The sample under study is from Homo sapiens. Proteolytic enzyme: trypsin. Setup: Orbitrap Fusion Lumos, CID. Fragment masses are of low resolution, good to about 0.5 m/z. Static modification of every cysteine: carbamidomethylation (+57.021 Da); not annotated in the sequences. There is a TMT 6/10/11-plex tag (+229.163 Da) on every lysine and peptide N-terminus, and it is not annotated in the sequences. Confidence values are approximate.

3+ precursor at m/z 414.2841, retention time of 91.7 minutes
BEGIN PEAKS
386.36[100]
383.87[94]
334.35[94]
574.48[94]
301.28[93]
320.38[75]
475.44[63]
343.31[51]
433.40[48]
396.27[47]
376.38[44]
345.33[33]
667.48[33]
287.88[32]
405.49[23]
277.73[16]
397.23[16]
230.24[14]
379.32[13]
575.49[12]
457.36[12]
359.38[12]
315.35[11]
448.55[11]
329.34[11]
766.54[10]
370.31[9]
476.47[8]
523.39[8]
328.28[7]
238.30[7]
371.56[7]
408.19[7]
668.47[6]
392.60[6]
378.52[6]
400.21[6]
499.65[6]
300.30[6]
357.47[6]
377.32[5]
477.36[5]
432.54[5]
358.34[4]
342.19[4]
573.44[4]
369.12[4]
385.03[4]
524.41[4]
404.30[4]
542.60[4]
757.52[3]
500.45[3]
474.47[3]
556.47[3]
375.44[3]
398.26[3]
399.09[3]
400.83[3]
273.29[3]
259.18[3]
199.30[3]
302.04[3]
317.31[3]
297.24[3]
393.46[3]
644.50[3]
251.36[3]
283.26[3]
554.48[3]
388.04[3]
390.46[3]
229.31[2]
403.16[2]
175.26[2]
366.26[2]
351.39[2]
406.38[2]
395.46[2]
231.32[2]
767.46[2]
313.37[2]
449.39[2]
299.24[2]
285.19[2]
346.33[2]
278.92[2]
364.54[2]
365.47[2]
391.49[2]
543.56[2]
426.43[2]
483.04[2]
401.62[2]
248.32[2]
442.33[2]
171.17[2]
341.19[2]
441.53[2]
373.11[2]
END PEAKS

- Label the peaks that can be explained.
  376.38 = y1; 475.44 = y2; 574.48 = y3; 287.88 = y3²⁺; 343.31 = b1; 457.36 = b2; 554.48 = b3; 277.73 = b3²⁺; 667.48 = b4; 334.35 = b4²⁺; 766.54 = b5; 383.87 = b5²⁺; 433.40 = b6²⁺; 359.38 = y1-NH3; 315.35 = a1; 377.32 = y1 iso1; 476.47 = y2 iso1; 575.49 = y3 iso1; 668.47 = b4 iso1; 767.46 = b5 iso1

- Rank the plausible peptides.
  LNPIVVK, probability 0.99

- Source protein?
  Symplekin (SYMPK, Q92797), residues 913 to 919.